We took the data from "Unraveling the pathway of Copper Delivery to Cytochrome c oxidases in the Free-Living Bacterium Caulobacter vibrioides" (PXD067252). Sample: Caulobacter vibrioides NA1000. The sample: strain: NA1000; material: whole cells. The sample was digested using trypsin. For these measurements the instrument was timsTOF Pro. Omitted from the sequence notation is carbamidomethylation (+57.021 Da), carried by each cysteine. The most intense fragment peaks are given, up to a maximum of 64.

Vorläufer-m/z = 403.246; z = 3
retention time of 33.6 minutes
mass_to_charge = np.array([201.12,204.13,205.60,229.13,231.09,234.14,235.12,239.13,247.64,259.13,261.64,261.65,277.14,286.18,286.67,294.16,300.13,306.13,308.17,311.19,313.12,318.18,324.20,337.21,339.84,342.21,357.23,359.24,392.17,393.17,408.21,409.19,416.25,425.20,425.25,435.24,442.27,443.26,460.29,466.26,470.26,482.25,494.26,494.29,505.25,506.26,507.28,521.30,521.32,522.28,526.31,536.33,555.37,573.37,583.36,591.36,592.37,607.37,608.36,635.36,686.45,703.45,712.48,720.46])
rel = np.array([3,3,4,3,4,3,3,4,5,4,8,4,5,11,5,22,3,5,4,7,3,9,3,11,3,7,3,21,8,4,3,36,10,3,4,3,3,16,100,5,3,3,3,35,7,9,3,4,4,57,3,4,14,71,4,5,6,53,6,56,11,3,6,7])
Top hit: HRDLLLTLAR - 0.99
Molecular formula: C53H94N18O14
Calculated monoisotopic mass: 1206.7197 Da
Share of listed intensity explained: 75%
Bond coverage: 6 of 9
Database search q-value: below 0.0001
Observed mass: 1206.716 Da
Residues the ladder does not order: H1-R2, L8-R10
Assignments:
229.13 y2-NH3
261.64 b4++
277.14 b2-NH3
286.18 int. TLA
294.16 b2
318.18 b5++
342.21 y3-NH3
359.24 y3
392.17 b3-NH3
409.19 b3
425.25 b7++
442.27 y4-H2O
443.26 y4-NH3
460.29 y4
494.29 a4
505.25 b4-NH3
522.28 b4
555.37 y5-H2O
573.37 y5
607.37 a5
635.36 b5
686.45 y6